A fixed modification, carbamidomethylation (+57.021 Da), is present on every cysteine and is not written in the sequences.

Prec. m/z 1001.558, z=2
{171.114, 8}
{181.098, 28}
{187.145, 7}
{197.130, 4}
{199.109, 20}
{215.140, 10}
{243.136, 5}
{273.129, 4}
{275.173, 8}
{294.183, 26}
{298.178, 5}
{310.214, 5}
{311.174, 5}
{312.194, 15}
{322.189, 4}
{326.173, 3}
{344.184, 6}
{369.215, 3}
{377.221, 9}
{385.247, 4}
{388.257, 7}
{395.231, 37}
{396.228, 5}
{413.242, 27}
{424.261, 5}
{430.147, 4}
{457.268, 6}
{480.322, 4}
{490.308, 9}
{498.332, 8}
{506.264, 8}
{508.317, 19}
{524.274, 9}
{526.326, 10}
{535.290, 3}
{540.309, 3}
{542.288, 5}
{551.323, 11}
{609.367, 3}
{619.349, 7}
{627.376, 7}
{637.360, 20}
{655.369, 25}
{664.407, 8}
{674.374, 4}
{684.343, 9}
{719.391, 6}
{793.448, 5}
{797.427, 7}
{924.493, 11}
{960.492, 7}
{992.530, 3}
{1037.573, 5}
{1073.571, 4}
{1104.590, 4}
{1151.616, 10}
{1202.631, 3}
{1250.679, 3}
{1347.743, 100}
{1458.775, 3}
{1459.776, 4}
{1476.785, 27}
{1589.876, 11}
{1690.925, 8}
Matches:
#1 PTLTLEPVNIMELYLGAK: confident
Modified residues: none
Calculated mass: 2001.0857 Da
Bonds covered: 14 of 17
From protein: Interleukin-36 receptor antagonist protein (IL36RN, Q9UBH0)
Location: 76-93
Order taken from the database: P1-T2, G16-K18
Peak labels: 171.114 (a(2)), 181.098 (b(2)-H2O), 187.145 (internal-TL-CO), 197.130 (internal-PV), 199.109 (b(2)), 215.140 (internal-TL), 243.136 (internal-LE), 275.173 (y(3)), 294.183 (b(3)-H2O), 311.174 (internal-PVN), 312.194 (b(3)), 326.173 (internal-EPV), 344.184 (internal-TLE), 385.247 (a(4)), 388.257 (y(4)), 395.231 (b(4)-H2O), 413.242 (b(4)), 424.261 (internal-PVNI), 457.268 (internal-LTLE), 498.332 (a(5)), 508.317 (b(5)-H2O), 526.326 (b(5)), 551.323 (y(5)), 627.376 (a(6)), 637.360 (b(6)-H2O), 655.369 (b(6)), 664.407 (y(6)), 674.374 (y(12)^2), 684.343 (internal-PVNIME), 793.448 (y(7)), 924.493 (y(8)), 1037.573 (y(9)), 1151.616 (y(10)), 1250.679 (y(11)), 1347.743 (y(12)), 1458.775 (y(13)-H2O), 1459.776 (y(13)-H2O iso1), 1476.785 (y(13)), 1589.876 (y(14)), 1690.925 (y(15))

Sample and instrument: Sample organism: Homo sapiens. Ions fragmented via HCD.